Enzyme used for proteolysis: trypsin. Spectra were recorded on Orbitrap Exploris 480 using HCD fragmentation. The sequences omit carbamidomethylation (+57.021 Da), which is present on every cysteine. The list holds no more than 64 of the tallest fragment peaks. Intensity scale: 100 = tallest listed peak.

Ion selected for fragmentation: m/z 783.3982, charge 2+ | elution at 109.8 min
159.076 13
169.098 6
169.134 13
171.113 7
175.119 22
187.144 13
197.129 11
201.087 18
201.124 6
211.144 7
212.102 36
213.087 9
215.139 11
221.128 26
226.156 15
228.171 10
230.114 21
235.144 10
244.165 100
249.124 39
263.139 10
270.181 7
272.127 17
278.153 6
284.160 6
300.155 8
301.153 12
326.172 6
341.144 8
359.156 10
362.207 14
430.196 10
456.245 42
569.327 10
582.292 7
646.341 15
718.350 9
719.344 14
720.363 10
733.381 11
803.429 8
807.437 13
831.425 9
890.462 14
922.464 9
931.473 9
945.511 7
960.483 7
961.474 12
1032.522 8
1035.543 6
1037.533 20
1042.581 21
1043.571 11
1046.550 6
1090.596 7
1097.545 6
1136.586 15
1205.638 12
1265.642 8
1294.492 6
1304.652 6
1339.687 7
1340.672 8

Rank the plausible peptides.
1) ASAAEVFSAYLPDPK (confidence 0.99)

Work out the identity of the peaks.
mz,ion
244.17,y2
456.25,y4
569.33,y5
803.43,y7
890.46,y8
1037.53,y9
1136.59,y10
1265.64,y11
159.08,b2
230.11,b3
301.15,b4
430.20,b5
226.16,y2-H2O
212.10,b3-H2O
272.13,AAE internal
300.16,AEV internal
326.17,LPD internal
359.16,SAAE internal